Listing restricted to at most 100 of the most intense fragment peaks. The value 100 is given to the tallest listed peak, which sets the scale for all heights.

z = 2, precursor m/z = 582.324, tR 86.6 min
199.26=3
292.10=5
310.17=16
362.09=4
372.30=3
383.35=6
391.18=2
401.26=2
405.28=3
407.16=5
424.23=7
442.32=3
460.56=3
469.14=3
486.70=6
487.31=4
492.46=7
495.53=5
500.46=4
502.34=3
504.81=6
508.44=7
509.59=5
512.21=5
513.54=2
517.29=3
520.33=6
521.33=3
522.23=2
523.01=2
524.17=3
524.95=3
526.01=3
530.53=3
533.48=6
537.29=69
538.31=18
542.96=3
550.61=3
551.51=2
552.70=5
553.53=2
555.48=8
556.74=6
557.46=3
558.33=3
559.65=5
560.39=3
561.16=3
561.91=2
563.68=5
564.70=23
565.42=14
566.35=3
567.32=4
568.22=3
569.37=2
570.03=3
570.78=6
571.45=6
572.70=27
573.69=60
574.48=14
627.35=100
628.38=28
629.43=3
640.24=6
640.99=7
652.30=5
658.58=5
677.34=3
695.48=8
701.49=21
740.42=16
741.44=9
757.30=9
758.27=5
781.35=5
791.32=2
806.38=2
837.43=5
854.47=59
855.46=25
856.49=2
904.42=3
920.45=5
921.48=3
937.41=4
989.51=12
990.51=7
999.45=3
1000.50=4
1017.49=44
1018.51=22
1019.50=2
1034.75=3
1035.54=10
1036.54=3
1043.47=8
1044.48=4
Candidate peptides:
1. LIREDLNYK, high, 99%
Chemical formula: C52H86N14O16; Explained intensity: 57%; Organism: Pisum sativum; Order not shown by the fragments: none
Marked peaks:
627.35 → b5
537.29 → y4
573.69 → prec-H2O(2+)
854.47 → b7
1017.49 → b8
628.38 → b5 iso1
855.46 → b7 iso1
1018.51 → b8 iso1
538.31 → y4 iso1
740.42 → b6
310.17 → y2
989.51 → a8
741.44 → b6 iso1
424.23 → y3
383.35 → b3
407.16 → y3-NH3
781.35 → y6
652.30 → y5
837.43 → b7-NH3
920.45 → y7-NH3
1000.50 → b8-NH3
937.41 → y7
921.48 → y7-NH3 iso1
199.26 → a2

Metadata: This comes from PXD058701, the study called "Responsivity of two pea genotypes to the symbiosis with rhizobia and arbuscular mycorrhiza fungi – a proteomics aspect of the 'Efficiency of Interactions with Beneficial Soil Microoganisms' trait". Biological source: Lathyrus oleraceus. Experimental condition: strain: k-8274 (cv. Vendevil, highly responsive); material: root; treatment: Rhizobium leguminosarum bv. viciae RCAM 1026 + arbuscular mycorrhizal fungi; time: 4 weeks growth; medium: non-sterile soil. For digestion, trypsin was used. The mass spectrometer used was LTQ Orbitrap, with CID as the fragmentation method. MS2 resolution: low (0.5 m/z tolerance).